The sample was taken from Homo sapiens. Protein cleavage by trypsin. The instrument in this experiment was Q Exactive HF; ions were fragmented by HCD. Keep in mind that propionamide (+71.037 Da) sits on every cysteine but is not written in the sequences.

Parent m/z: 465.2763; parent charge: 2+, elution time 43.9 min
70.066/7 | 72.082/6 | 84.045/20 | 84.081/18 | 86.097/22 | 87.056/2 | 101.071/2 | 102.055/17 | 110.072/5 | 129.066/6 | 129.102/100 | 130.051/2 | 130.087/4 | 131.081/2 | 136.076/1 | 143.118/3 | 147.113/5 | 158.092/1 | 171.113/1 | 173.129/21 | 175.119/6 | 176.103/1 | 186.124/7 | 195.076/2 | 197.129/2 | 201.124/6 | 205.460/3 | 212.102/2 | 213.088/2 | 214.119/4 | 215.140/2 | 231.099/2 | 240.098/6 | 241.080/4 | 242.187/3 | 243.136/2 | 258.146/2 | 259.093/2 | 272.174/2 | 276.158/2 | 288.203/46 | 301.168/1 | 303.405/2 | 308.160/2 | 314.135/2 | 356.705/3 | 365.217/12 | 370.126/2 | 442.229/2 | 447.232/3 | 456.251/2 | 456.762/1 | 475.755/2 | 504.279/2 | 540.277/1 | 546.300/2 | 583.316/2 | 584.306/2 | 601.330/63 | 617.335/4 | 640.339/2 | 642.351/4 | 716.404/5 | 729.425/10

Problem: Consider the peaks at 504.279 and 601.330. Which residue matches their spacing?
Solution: The two peaks differ by 97.051; this matches proline (P), residue mass 97.053.

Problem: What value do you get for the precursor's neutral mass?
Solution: Taking the proton mass 1.00728 off the m/z and then multiplying by 2 gives 928.538 Da.

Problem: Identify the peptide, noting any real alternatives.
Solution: SLKPTDLR, 0.95

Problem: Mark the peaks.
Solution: 175.119: y1 | 288.203: y2 | 504.279: y4 | 601.330: y5 | 301.168: y5^2 | 729.425: y6 | 365.217: y6^2 | 201.124: b2 | 642.351: b6 | 158.092: y1-NH3 | 583.316: y5-H2O | 584.306: y5-NH3 | 356.705: y6-NH3^2 | 173.129: a2 | 456.762: p-NH3^2 | 242.187: int LK | 314.135: int PTD | 442.229: int KPTD | 70.066: immonium P | 84.081: immonium K-NH3 | 86.097: immonium L/I

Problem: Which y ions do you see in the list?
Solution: y1, y2, y4, y5 and y6.

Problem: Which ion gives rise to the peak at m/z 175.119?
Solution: The ion y1 gives the peak at m/z 175.119; it corresponds to the last residue (R), charge 1+.